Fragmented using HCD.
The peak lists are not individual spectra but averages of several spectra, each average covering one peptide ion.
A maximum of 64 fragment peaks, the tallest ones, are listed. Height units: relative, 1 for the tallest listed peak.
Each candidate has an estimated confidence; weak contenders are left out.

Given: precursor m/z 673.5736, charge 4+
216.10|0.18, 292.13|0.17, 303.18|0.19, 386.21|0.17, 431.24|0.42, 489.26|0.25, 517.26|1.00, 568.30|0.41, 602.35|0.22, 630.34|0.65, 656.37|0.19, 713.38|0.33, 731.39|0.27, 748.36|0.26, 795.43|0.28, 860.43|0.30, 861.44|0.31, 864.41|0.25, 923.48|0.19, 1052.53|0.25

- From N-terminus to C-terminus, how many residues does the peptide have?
  The peptide is 22 residues long.

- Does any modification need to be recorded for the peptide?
  Yes, the following: carbamidomethylation on C11.

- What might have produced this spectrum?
  RAASMITESQC[Carbamidomethyl]YQLEQNLHQQR - very high

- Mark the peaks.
  216.10 is internal-SQ; 292.13 is internal-YQ; 303.18 is y2; 386.21 is b4; 431.24 is y3; 489.26 is a5; 517.26 is b5; 568.30 is y4; 602.35 is a6; 630.34 is b6; 713.38 is b7-H2O; 731.39 is b7; 795.43 is y6; 860.43 is b8; 861.44 is b8 iso1; 864.41 is y13-NH3++; 923.48 is y7; 1052.53 is y8

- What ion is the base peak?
  Peak at m/z 517.26, assigned b5: the first 5 residues (RAASM), charge 1+.